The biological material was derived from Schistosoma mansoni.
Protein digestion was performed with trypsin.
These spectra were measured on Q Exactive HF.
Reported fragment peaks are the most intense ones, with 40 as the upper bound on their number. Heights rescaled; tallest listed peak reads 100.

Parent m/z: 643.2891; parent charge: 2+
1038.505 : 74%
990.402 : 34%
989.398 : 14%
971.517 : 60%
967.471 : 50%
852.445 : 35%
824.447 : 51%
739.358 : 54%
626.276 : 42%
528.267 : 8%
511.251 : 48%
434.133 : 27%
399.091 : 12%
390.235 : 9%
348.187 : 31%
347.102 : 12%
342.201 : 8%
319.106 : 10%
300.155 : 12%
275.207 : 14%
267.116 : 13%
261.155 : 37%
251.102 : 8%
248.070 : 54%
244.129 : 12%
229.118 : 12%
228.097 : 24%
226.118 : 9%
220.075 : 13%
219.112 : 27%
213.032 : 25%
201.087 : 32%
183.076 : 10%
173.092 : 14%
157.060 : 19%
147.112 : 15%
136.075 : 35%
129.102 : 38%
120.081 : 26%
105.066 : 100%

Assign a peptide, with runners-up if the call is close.
SC(+57.02)ADILDYSNK
Estimated confidence: 99%
Other contenders: -

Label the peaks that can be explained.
{"y1-H2O": 129.10, "Imm-Y": 136.08, "y1": 147.11, "a2": 220.08, "internal-DI": 229.12, "y2-NH3": 244.13, "b2": 248.07, "internal-YS": 251.10, "y2": 261.16, "internal-ADI": 300.16, "b3": 319.11, "internal-DIL": 342.20, "internal-C(+57.02)AD": 347.10, "y3": 348.19, "b4": 434.13, "y4": 511.25, "y5": 626.28, "y6": 739.36, "y7": 852.45, "y8": 967.47, "y9": 1038.51}

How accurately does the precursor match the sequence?
We calculate m/z 643.2901, so the error is -1.5 ppm.

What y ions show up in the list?
y1, y2, y3, y4, y5, y6, y7, y8 and y9.

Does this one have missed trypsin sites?
Count: 0.

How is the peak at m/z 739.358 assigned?
m/z 739.358: y6, the last 6 residues (LDYSNK), charge 1+.